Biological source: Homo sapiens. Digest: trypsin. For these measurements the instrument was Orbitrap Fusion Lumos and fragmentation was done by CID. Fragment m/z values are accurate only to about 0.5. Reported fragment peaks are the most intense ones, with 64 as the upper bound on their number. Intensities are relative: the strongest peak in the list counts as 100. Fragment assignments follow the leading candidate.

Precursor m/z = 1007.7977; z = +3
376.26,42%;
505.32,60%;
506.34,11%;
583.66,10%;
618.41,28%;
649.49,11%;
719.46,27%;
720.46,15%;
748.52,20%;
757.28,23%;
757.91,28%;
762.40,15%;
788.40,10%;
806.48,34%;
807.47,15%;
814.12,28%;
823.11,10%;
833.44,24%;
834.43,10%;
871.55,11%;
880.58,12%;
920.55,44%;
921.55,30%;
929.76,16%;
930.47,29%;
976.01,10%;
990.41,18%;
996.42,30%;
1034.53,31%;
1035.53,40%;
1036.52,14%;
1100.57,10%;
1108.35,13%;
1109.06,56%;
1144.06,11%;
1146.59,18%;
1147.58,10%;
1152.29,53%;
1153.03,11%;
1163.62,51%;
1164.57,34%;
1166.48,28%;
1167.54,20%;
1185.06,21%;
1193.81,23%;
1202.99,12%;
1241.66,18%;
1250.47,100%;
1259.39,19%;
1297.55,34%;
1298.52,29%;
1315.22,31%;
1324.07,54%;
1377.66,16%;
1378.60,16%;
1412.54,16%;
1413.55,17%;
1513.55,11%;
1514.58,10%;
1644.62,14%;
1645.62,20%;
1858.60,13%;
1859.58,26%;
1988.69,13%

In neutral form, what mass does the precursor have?
A neutral mass of 3020.371 Da follows from (m/z − 1.00728) × 3.

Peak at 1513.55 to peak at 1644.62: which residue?
The observed gap, 131.07, agrees with the residue mass of methionine (M), 131.04.

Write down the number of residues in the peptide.
It contains 23 residues.

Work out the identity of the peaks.
m/z 376.26: y1
m/z 505.32: y2
m/z 618.41: y3
m/z 719.46: y4
m/z 806.48: y5
m/z 920.55: y6
m/z 1034.53: y7
m/z 1163.62: y8
m/z 1377.66: y10
m/z 762.40: b5
m/z 833.44: b6
m/z 1035.53: b8
m/z 1166.48: b9
m/z 1297.55: b10
m/z 649.49: b10^2+
m/z 1412.54: b11
m/z 1513.55: b12
m/z 757.28: b12^2+
m/z 1644.62: b13
m/z 823.11: b13^2+
m/z 880.58: b14^2+
m/z 929.76: b15^2+
m/z 1108.35: b18^2+
m/z 1152.29: b19^2+
m/z 1202.99: b20^2+
m/z 1259.39: b21^2+
m/z 788.40: y5-H2O
m/z 1146.59: y8-NH3
m/z 748.52: b12-H2O^2+
m/z 814.12: b13-H2O^2+
m/z 871.55: b14-H2O^2+
m/z 506.34: y2 M+1
m/z 720.46: y4 M+1
m/z 807.47: y5 M+1
m/z 834.43: b6 M+1
m/z 921.55: y6 M+1
m/z 1036.52: b8 M+1
m/z 1147.58: y8-NH3 M+1
m/z 1164.57: y8 M+1
m/z 1167.54: b9 M+1
m/z 1298.52: b10 M+1
m/z 1378.60: y10 M+1
m/z 1413.55: b11 M+1
m/z 1514.58: b12 M+1

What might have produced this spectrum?
- [TMT6plex]-TESSQASDMMDTMDVENNSTLEK[TMT6plex] (very strong, 99%)

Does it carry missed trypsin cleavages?
There are none.

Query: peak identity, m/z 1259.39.
Peak at m/z 1259.39, assigned b21^2+: the first 21 residues (TESSQASDMMDTMDVENNSTL), charge 2+.